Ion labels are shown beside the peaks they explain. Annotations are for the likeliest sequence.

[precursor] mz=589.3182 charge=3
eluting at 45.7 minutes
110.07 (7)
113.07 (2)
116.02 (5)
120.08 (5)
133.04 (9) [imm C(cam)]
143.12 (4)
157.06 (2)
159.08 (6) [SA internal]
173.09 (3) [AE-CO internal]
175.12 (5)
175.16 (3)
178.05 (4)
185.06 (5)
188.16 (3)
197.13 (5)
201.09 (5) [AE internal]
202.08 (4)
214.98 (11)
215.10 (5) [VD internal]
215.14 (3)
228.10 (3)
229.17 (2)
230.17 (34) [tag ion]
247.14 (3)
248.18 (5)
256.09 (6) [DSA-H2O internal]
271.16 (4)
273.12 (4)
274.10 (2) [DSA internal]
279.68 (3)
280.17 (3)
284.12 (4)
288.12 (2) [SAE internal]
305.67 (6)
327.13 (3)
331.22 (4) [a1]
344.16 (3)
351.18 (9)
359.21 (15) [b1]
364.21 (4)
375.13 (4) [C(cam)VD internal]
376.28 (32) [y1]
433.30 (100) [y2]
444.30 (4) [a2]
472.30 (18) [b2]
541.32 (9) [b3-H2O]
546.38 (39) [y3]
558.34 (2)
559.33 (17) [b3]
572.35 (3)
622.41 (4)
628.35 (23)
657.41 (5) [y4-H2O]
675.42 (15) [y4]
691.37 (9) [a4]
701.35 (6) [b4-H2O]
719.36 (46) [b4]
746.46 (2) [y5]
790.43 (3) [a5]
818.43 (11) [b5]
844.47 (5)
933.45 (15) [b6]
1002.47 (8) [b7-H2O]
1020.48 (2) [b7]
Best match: (tmt)-EISC(cam)VDSAELGK(tmt), probability 99%
Calculated monoisotopic mass: 1764.9333 Da
Precursor mass error: -0.3 ppm
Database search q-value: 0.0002
Observed mass: 1764.933 Da
Stretches of unproven order: none

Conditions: Peptides were produced with trypsin as the protease.